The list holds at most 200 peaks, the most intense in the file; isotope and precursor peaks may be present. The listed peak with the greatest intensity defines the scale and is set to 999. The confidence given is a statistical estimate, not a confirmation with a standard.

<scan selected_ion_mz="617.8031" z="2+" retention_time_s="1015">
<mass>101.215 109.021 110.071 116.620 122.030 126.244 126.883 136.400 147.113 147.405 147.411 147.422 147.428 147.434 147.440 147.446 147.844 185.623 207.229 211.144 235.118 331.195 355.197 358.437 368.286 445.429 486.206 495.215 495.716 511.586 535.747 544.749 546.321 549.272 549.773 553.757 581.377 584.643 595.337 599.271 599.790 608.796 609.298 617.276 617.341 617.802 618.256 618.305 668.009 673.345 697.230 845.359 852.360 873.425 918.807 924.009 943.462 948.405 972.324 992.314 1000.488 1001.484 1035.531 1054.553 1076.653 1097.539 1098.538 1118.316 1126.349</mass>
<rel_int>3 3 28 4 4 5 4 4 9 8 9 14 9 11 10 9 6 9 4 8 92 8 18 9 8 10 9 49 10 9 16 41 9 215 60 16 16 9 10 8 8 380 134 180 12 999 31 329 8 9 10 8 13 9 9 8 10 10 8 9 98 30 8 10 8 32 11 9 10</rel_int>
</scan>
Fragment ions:
| m/z | ion |
|---|---|
| 147.113 | y1+ +K |
| 581.377 | y5+ |
| 943.462 | y8+ +SC[+57.0215]D |
| 1000.488 | y9+ +G |
| 1097.539 | y10+ +P |
| 549.272 | y10++ |
| 235.118 | b2+ +HP |
| 852.360 | b8+ |
| 495.215 | b9++ +H |
| 544.749 | b10++ +V |
| 486.206 | b9-H2O++ |
| 535.747 | b10-H2O++ |
| 608.796 | prec-H2O++ |
| 617.802 | prec++ |
| 110.071 | imm H |
| 495.716 | b9++ M+1 |
| 549.773 | y10++ M+1 |
| 609.298 | prec-H2O++ M+1 |
| 618.305 | prec++ M+1 |
| 1001.484 | y9+ M+1 |
| 1098.538 | y10+ M+1 |
First choice: HPGSC[+57.0215]DVVHVK, 99%
Precursor mass error: -0.6 ppm
Intensity explained: 81%
Cleavages seen: 7 of 10
Neutral mass: 1233.592 Da
Residues the ladder does not order: S4-D6

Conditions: Sample details: run type: standard. Fragmentation type: HCD. These are synthetic peptides, not a digest.